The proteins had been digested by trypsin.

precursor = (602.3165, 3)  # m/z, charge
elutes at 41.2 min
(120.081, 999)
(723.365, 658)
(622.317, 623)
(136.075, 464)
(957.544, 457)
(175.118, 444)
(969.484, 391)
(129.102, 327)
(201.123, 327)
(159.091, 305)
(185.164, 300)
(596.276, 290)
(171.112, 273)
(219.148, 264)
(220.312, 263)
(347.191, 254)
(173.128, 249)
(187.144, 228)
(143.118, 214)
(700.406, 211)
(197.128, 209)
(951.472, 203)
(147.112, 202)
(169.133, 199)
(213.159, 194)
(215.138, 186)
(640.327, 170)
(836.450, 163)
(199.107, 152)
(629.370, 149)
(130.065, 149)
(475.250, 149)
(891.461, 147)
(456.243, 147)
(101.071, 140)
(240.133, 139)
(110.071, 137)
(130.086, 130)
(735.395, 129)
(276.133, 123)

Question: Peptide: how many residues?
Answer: It contains 17 residues.

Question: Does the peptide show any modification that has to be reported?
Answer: None to report.

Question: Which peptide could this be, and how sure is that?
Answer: VPTPTGSLTDLTFQAEK, 99%

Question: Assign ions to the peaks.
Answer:
mz,ion
120.081,F immonium
723.365,y6
622.317,y5
969.484,b10
129.102,y1-H2O
201.123,SL internal
171.112,PT-CO internal
347.191,y3
173.128,SL-CO internal
187.144,LT-CO internal
197.128,b2
951.472,y8
147.112,y1
169.133,a2
215.138,LT internal
640.327,b7
836.450,y7
199.107,PT internal
475.250,y4
456.243,PTGSL internal
101.071,Q immonium
130.086,y1-NH3
735.395,b8-H2O
276.133,FQ internal

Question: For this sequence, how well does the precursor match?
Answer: The calculated m/z is 602.3158, so the error is +1.2 ppm.

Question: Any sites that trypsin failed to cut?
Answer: Missed sites: 0.

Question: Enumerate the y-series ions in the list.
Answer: y1, y3, y4, y5, y6, y7 and y8.

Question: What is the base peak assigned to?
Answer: The m/z 120.081 peak is F immonium, meaning the immonium ion of phenylalanine.